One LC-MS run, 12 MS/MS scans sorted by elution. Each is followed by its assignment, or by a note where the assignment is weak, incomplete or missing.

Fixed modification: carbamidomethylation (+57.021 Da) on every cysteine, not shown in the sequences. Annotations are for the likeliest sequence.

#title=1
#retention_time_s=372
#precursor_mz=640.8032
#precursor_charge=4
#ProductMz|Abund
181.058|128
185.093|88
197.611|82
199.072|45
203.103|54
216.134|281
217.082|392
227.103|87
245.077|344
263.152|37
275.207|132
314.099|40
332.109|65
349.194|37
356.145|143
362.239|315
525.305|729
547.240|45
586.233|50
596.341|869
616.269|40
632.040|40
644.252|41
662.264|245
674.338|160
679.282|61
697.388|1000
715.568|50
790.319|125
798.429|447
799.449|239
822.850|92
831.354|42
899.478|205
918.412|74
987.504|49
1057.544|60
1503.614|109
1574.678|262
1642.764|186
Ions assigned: no assignments
Potential peptides: unknown
Neutral mass: 2559.184 Da

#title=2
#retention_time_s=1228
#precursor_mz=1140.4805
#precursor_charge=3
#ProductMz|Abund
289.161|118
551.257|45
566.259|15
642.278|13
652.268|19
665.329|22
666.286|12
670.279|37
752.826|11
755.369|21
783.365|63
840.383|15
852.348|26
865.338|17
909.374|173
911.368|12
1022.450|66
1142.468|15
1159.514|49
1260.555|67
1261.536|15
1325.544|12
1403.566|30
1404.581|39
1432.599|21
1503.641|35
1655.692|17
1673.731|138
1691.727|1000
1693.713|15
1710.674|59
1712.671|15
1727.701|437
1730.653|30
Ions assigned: no assignments
Potential peptides: unassigned
Neutral mass: 3418.420 Da

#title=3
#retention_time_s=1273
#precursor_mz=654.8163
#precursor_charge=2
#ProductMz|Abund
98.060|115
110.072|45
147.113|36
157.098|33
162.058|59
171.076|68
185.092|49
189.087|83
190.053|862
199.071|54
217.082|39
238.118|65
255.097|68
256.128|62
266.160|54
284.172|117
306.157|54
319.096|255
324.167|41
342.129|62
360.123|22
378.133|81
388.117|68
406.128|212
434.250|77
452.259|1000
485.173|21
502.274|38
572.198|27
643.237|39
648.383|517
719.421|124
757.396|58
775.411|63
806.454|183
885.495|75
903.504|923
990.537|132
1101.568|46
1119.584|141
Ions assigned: no assignments
Potential peptides: no peptide assigned
Neutral mass: 1307.618 Da

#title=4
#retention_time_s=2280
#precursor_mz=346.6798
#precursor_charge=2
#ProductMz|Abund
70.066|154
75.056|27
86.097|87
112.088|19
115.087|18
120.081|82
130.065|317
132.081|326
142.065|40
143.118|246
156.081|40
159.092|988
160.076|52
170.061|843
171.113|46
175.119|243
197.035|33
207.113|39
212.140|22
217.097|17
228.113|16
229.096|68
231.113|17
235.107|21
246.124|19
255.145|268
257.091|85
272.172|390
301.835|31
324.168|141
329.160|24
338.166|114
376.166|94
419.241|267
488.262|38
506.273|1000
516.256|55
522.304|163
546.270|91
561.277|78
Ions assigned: no assignments
Potential peptides: unidentified
Neutral mass: 691.345 Da

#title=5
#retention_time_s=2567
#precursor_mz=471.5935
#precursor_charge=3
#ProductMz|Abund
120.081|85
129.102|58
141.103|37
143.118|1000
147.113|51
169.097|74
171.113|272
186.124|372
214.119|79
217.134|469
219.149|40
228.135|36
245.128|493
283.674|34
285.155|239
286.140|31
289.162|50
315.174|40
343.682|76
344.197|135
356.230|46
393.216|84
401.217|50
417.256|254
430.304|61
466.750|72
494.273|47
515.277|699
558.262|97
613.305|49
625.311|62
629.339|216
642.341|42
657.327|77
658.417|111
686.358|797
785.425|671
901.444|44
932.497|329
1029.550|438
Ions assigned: no assignments
Potential peptides: none found
Neutral mass: 1411.759 Da

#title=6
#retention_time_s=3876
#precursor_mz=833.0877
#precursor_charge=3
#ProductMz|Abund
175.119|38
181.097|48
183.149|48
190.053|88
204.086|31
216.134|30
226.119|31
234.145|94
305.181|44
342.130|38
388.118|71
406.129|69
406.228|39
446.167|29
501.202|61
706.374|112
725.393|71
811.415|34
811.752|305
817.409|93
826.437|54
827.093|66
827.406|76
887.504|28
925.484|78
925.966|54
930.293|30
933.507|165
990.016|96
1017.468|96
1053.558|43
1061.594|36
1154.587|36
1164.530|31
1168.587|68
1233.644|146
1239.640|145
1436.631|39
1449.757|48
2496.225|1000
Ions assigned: no assignments
Potential peptides: no peptide assigned
Neutral mass: 2496.241 Da

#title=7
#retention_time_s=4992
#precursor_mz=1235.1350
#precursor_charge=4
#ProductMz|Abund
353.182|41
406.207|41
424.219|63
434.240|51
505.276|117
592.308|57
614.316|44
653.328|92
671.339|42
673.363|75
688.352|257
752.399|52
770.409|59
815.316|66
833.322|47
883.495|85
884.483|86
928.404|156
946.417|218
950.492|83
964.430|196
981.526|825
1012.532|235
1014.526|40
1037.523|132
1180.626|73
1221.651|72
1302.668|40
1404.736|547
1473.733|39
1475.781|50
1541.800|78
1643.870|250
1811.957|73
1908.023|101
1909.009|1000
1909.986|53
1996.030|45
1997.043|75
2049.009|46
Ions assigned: no assignments
Potential peptides: unknown
Neutral mass: 4936.511 Da

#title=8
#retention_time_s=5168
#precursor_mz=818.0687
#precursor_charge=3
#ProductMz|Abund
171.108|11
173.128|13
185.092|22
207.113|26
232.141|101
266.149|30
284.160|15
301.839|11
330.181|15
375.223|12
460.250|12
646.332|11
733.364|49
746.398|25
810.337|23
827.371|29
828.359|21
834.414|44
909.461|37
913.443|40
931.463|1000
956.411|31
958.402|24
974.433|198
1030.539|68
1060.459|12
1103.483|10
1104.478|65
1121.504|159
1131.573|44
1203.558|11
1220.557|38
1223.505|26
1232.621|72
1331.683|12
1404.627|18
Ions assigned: no assignments
Potential peptides: unassigned
Neutral mass: 2451.184 Da

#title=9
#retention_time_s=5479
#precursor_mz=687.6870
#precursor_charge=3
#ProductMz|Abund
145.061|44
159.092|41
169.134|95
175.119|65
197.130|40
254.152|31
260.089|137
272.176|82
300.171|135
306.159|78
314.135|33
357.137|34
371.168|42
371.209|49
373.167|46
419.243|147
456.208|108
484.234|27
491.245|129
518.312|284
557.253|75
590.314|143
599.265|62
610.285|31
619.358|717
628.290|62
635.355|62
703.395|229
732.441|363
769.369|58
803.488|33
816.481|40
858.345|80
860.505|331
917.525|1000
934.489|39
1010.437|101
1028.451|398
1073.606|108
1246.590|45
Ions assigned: no assignments
Potential peptides: unknown
Neutral mass: 2060.039 Da

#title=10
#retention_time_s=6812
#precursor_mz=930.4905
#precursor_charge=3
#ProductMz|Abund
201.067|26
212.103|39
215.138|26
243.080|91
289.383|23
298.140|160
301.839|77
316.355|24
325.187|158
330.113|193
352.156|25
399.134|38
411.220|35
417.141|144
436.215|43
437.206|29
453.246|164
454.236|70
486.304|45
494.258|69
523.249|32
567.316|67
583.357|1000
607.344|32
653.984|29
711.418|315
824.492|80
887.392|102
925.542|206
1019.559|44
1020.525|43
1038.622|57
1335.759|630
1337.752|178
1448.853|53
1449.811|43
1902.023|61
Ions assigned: no assignments
Potential peptides: unidentified
Neutral mass: 2788.450 Da

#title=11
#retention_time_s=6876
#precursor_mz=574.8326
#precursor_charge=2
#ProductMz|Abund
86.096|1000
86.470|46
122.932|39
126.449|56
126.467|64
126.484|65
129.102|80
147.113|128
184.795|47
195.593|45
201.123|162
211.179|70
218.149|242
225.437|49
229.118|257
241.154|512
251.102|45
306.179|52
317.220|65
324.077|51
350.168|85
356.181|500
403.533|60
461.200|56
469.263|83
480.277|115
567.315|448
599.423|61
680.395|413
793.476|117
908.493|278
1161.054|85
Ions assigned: no assignments
Potential peptides: no peptide assigned
Neutral mass: 1147.651 Da

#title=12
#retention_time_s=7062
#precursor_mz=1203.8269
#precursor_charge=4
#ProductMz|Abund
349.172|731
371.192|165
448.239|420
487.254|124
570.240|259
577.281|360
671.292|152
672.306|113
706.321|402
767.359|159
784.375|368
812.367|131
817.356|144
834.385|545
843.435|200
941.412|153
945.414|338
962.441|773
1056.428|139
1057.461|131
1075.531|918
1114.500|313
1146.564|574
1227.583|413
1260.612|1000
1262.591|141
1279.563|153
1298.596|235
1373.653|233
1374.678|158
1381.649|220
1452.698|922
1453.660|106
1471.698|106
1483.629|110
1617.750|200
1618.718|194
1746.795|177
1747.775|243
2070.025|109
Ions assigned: no assignments
Potential peptides: no peptide assigned
Neutral mass: 4811.278 Da

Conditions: The sample was obtained from Sordaria macrospora. Digested with trypsin.